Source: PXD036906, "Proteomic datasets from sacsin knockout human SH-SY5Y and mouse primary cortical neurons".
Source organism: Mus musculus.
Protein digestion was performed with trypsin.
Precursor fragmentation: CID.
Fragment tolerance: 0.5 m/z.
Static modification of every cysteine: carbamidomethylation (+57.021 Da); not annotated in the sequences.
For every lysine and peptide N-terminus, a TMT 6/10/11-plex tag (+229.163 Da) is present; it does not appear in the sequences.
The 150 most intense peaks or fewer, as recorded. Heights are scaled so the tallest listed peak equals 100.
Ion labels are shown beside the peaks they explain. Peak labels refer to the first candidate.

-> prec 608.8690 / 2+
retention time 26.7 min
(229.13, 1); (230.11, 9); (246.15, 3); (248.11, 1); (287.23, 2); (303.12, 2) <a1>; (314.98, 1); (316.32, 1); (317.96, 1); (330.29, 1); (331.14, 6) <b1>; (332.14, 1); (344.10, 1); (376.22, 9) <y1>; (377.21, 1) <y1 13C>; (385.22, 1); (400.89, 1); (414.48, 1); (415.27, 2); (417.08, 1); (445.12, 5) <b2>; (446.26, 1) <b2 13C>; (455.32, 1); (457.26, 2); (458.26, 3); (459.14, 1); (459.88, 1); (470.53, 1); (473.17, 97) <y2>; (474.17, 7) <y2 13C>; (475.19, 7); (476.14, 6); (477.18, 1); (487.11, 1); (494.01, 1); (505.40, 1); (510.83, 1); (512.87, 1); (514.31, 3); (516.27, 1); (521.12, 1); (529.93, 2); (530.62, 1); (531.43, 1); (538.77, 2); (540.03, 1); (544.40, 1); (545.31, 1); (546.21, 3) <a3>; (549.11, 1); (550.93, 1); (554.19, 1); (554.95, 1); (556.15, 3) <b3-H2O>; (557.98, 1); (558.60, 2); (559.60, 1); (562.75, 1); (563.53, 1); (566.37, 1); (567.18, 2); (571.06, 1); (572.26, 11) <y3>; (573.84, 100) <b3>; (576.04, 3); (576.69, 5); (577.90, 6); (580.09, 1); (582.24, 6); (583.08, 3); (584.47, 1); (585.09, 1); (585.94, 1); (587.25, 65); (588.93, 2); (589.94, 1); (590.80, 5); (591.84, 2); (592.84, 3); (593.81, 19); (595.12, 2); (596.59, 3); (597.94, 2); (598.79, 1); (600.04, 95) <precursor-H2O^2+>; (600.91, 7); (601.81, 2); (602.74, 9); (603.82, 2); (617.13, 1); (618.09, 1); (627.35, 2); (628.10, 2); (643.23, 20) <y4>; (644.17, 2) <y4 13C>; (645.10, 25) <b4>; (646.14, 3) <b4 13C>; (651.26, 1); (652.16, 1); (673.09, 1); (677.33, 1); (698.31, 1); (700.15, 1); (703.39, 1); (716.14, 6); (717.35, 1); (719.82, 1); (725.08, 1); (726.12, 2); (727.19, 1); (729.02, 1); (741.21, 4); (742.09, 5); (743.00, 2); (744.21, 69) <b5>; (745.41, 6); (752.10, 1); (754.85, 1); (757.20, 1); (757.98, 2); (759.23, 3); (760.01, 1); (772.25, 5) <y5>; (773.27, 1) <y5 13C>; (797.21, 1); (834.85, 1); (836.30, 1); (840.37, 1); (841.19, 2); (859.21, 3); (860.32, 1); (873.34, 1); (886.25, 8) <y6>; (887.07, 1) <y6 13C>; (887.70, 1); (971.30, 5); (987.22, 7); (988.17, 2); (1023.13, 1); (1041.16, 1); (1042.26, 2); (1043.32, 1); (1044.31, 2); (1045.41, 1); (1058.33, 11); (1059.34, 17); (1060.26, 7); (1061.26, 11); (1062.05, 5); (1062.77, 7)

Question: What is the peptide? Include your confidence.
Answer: TNEAVPK
Confidence: very strong, 99%
Alternative assignments: none

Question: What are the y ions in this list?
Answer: y1, y2, y3, y4, y5 and y6.

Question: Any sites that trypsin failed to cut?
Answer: No site was missed.

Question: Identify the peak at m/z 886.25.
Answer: The peak at m/z 886.25 comes from y6, that is, the last 6 residues (NEAVPK), charge 1+.

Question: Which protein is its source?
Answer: Contactin-5 (Cntn5, P68500), residues 767 to 773.